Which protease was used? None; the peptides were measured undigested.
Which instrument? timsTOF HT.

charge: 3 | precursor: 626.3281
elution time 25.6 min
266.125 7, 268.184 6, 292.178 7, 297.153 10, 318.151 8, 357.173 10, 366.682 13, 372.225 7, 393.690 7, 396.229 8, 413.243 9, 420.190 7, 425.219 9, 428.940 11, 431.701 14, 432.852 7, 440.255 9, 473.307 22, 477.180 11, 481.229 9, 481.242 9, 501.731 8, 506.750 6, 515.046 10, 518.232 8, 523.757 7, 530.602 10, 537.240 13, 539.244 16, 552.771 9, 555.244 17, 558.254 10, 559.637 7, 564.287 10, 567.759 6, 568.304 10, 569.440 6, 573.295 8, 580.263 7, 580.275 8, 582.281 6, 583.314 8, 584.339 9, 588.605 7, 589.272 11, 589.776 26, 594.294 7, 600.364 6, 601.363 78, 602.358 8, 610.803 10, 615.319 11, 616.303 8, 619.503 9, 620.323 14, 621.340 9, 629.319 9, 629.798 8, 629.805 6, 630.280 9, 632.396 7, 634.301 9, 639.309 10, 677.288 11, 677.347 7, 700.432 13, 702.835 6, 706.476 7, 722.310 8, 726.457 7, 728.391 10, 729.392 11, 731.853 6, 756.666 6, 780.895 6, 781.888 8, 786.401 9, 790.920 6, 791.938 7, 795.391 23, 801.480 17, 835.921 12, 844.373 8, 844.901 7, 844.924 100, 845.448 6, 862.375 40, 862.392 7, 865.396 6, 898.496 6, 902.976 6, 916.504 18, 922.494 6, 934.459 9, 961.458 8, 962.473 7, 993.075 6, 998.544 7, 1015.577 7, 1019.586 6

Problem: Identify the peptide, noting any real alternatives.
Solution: AGHPSSPPMVDTVQGKVLG
Probability: 99%

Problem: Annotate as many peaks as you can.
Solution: b17²⁺ 844.924 | y6 601.363 | b16²⁺ 795.391 | y5 473.307 | y9 916.504 | y8 801.480 | b9²⁺ 431.701 | precursor-H2O³⁺ 620.323 | y7 700.432 | b6 537.240 | b17-H2O²⁺ 835.921 | b12²⁺ 589.272 | b8-H2O²⁺ 357.173 | y6-NH3 584.339 | b7 634.301 | int. PPMV 425.219 | b10²⁺ 481.229 | b13-H2O²⁺ 629.798 | b10 961.458 | b9-H2O 844.373 | b3 266.125 | b9 862.392 | y10-NH3 998.544 | b12-H2O²⁺ 580.263 | y10 1015.577 | y9-H2O 898.496 | b14²⁺ 702.835

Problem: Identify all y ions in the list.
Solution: y5, y6, y7, y8, y9 and y10.